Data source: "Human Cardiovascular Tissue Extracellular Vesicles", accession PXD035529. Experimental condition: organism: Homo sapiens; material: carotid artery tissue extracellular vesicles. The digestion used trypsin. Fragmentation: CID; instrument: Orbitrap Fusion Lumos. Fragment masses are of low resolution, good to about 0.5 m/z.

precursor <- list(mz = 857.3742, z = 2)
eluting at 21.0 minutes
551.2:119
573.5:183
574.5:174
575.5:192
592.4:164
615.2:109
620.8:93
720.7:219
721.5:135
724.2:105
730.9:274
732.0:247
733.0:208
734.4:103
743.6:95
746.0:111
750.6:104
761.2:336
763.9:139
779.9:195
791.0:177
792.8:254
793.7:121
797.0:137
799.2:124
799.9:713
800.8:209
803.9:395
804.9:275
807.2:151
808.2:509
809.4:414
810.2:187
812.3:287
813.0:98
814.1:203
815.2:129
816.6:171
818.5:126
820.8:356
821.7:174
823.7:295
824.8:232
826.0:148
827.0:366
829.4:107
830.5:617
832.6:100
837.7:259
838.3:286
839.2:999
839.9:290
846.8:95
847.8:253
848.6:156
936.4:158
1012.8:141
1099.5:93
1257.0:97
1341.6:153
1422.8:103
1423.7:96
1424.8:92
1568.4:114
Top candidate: SWVNQM(diox)ESQTGEASK
Est. probability: 40%
Other contenders: something unlisted 60%
Precursor neutral mass: 1712.734 Da
Annotation:
592.4  y6
936.4  y9
1099.5  y10
1341.6  y12
814.1  y14(2+)
615.2  b5
761.2  b6-NH3